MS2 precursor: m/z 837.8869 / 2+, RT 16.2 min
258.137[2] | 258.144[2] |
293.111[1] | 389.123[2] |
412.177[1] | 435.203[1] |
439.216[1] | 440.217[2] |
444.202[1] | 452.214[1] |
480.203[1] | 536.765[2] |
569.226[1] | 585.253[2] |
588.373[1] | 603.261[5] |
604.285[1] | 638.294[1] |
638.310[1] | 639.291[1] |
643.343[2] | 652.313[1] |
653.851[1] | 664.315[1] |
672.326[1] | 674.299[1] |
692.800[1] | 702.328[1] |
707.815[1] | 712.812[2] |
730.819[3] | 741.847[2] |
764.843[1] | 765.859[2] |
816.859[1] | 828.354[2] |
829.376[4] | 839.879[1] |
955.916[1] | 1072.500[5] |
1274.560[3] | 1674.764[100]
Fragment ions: y3 +YEK (439.216), y5 +AQ (638.310), y9 (1072.500), y9 2+ (536.765), y11 +SD (1274.560), y13 2+ +GE (730.819), b6 (603.261), b14 2+ (764.843), y2-H2O (258.144), b6-H2O (585.253), prec-NH3 2+ (829.376), prec (1674.764)
Peptide call: TLGESDPEHAAQYEK
Match probability: 0.90
Alternatives: none close
Modified residues: none
Matched intensity: 76%
Bond coverage: 6 of 14
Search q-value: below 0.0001
Order not shown by the fragments: T1-L2, G3-E4, S5-D6, P7-A10, A11-Q12, Y13-E14

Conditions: In terms of species, the sample is from Brucella abortus. Sample conditions: material: cell lysate; extract: Strep-tag affinity pull-down of MpcA (MagStrep XT beads). Digest: trypsin. Analysis was carried out on timsTOF Pro.